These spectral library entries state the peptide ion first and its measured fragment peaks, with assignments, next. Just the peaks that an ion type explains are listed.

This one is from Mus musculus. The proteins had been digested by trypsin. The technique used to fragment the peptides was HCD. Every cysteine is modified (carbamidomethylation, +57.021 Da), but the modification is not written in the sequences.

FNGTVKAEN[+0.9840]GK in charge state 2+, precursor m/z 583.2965
MZ = 120.081 I = 999 id = immonium F
MZ = 129.102 I = 434 id = y1-H2O
MZ = 130.087 I = 109 id = y1-NH3
MZ = 147.113 I = 121 id = y1
MZ = 159.077 I = 21 id = internal GT
MZ = 186.124 I = 64 id = y2-H2O
MZ = 187.108 I = 28 id = y2-NH3
MZ = 204.135 I = 349 id = y2
MZ = 228.171 I = 46 id = internal VK
MZ = 234.124 I = 33 id = a2
MZ = 245.092 I = 84 id = b2-NH3
MZ = 255.109 I = 46 id = internal NGT-H2O
MZ = 262.119 I = 115 id = b2
MZ = 273.120 I = 20 id = internal NGT
MZ = 301.151 I = 31 id = y3-H2O
MZ = 319.140 I = 39 id = b3
MZ = 319.161 I = 113 id = y3
MZ = 329.181 I = 29 id = internal KAE
MZ = 402.178 I = 40 id = b4-H2O
MZ = 403.161 I = 24 id = b4-NH3
MZ = 430.192 I = 41 id = y4-H2O
MZ = 443.735 I = 23 id = y9-H2O^2
MZ = 444.209 I = 71 id = internal KAEN[+0.9840]
MZ = 448.203 I = 49 id = y4
MZ = 452.740 I = 36 id = y9^2
MZ = 501.227 I = 42 id = y5-H2O
MZ = 509.762 I = 47 id = y10^2
MZ = 519.241 I = 167 id = y5
MZ = 629.326 I = 45 id = y6-H2O
MZ = 647.336 I = 116 id = y6
MZ = 728.394 I = 25 id = y7-H2O
MZ = 746.405 I = 75 id = y7
MZ = 847.450 I = 31 id = y8
MZ = 886.465 I = 26 id = y9-H2O
MZ = 904.474 I = 95 id = y9
MZ = 1018.519 I = 25 id = y10
Probability correct: 0.99

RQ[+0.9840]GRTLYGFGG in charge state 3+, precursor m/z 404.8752
MZ = 112.087 I = 36 id = immonium R-NH3
MZ = 115.050 I = 17 id = y2-H2O
MZ = 120.081 I = 999 id = immonium F
MZ = 133.061 I = 494 id = y2
MZ = 136.076 I = 300 id = immonium Y
MZ = 177.102 I = 72 id = internal GF-CO
MZ = 205.097 I = 32 id = internal GF
MZ = 221.092 I = 19 id = internal YG
MZ = 250.140 I = 59 id = b4^2
MZ = 286.151 I = 69 id = b2
MZ = 292.150 I = 21 id = b5-NH3^2
MZ = 300.664 I = 51 id = b5^2
MZ = 357.206 I = 76 id = b6^2
MZ = 398.871 I = 31 id = p-H2O^3
MZ = 438.737 I = 97 id = b7^2
MZ = 458.242 I = 20 id = b8-H2O^2
MZ = 458.735 I = 39 id = b8-NH3^2
MZ = 467.248 I = 594 id = b8^2
MZ = 540.782 I = 46 id = b9^2
MZ = 569.292 I = 38 id = b10^2
MZ = 583.294 I = 47 id = b5-NH3
MZ = 696.376 I = 95 id = b6-NH3
MZ = 916.463 I = 43 id = b8-NH3
MZ = 933.488 I = 22 id = b8
Probability correct: 0.99